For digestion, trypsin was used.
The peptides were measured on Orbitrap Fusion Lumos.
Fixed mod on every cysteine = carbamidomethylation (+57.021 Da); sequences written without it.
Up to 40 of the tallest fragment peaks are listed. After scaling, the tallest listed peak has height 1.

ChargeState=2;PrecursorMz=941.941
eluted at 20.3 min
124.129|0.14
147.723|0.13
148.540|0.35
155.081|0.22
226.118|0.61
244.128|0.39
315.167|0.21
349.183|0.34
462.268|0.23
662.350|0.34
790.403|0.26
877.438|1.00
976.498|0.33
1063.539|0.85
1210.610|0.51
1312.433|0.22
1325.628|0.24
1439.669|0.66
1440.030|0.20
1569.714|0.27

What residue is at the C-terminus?
Arginine, written R.

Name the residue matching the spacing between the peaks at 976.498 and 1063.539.
A residue mass of 87.032, that of serine (S), matches the observed gap of 87.041.

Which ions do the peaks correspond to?
* 349.183 = y3 +SSR
* 462.268 = y4 +L
* 662.350 = y6 +AE
* 790.403 = y7 +Q
* 877.438 = y8 +S
* 976.498 = y9 +V
* 1063.539 = y10 +S
* 1210.610 = y11 +F
* 1325.628 = y12 +D
* 1439.669 = y13 +N
* 244.128 = b3 +ATA
* 315.167 = b4 +A
* 155.081 = b2-H2O
* 226.118 = b3-H2O

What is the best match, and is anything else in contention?
ATAAENDFSVSQAELSSR
Certainty: 99%

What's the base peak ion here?
The ion y8 accounts for m/z 877.438: the last 8 residues (SQAELSSR), charge 1+.

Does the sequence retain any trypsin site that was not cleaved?
Zero.

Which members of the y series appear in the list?
y3, y4, y6, y7, y8, y9, y10, y11, y12 and y13.

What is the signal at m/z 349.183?
m/z 349.183: y3, the last 3 residues (SSR), charge 1+.